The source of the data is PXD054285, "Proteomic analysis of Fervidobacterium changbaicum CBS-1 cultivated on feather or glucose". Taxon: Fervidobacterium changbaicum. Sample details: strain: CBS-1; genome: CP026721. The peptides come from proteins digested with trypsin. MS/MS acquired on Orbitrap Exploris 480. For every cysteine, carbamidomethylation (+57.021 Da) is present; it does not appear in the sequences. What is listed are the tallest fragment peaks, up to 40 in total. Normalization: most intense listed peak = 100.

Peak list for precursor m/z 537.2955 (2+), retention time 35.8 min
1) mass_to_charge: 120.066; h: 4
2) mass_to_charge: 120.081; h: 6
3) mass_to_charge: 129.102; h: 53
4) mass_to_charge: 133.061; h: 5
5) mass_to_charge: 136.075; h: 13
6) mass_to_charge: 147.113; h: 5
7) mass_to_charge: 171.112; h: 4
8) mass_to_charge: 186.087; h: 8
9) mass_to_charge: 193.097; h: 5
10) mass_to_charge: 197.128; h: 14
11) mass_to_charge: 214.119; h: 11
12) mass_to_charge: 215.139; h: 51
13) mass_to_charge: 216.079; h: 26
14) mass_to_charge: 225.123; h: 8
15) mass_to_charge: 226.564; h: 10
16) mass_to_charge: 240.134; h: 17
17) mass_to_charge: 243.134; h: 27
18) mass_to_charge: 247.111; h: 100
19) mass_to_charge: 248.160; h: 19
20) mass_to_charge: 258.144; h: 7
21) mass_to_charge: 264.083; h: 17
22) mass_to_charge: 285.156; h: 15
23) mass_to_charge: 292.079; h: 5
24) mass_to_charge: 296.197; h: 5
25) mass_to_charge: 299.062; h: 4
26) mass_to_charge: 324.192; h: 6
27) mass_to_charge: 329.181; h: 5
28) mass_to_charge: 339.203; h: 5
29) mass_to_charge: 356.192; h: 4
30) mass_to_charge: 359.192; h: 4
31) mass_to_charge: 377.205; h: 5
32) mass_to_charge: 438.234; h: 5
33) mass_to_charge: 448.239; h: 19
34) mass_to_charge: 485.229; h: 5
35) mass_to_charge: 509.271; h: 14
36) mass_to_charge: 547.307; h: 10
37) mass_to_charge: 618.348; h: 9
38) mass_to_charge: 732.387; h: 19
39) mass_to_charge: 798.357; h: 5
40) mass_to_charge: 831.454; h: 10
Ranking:
1. ELVNAVAEKT | 99%
Share of listed intensity explained: 42%
Taxon: Fervidobacterium changbaicum
Termini: one end was not made by the enzyme
Ions assigned: y1 +T = 120.066, y2 +K = 248.160, y3 +E = 377.205, y4 +A = 448.239, y5 +V = 547.307, y6 +A = 618.348, y7 +N = 732.387, y8 +V = 831.454, b2 +EL = 243.134, y3-H2O = 359.192, b2-H2O = 225.123, b3-H2O = 324.192, b4-H2O = 438.234, b5-H2O = 509.271, a2 = 215.139, int(VNA) = 285.156, int(AEK) = 329.181, int(NAVA) = 356.192